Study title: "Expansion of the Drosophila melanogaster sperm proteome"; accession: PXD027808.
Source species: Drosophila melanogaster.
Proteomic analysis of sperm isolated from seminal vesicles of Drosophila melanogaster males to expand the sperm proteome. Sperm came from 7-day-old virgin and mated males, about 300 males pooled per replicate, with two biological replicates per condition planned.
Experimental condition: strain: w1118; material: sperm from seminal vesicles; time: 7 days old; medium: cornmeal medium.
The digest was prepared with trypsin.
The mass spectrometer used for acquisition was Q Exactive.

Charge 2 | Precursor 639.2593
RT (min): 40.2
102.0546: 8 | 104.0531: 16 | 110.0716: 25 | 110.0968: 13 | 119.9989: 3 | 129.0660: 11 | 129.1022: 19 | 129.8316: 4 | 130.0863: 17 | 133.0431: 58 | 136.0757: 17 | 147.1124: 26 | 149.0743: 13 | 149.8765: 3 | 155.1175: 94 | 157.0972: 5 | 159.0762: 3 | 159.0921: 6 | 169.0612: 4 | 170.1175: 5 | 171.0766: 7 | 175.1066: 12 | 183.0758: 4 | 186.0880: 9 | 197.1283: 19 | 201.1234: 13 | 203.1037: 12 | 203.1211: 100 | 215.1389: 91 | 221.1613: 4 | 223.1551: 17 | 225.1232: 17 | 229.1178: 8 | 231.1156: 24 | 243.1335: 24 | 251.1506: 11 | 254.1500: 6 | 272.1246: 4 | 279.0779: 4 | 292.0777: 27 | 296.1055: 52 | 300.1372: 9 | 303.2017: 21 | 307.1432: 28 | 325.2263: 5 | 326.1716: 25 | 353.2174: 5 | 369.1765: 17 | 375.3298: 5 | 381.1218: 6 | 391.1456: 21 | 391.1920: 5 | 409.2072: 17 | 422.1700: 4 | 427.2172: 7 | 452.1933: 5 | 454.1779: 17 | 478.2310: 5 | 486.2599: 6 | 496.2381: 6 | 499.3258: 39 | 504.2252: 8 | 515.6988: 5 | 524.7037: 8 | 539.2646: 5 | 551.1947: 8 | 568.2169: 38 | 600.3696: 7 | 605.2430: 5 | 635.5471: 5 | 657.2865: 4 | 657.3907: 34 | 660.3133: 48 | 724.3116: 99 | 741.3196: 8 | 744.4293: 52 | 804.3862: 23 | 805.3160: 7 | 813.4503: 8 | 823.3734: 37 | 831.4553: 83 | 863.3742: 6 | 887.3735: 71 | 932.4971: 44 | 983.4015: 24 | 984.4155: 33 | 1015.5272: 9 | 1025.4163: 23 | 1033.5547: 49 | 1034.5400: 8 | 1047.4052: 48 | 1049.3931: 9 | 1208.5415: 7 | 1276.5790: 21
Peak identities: imm M (104.0531), y1-H2O (129.1022), y1-NH3 (130.0863), imm C(cam) (133.0431), imm Y (136.0757), y1 (147.1124), a2 (203.1211), b2 (231.1156), y2 (307.1432), int C[Carbamidomethyl]YG (381.1218), b3 (391.1456), y3 (454.1779), y4-CH4SO (504.2252), y4-NH3 (551.1947), y4 (568.2169), y6-CH4SO (660.3133), y6 (724.3116), y7-CH4SO (823.3734), y7 (887.3735), y8-CH4SO (983.4015), y8 (1047.4052)
Best candidate: VMC[Carbamidomethyl]YGVNM[Oxidation]C[Carbamidomethyl]K
Probability: 99%
Not ruled out: none
Molecular formula: C51H84N14O16S4
Error: -2.5 ppm
Cleavages seen: 7 of 9
Neutral mass: 1276.504 Da
Probable co-eluting peptide: EITTSSGTPVGVK, charge 2, m/z 638.34; its peaks: b2 (243.1335), y3 (303.2017), y5 (499.3258), y6 (600.3696), y7 (657.3907), y9 (831.4553), y10 (932.4971), y11 (1033.5547)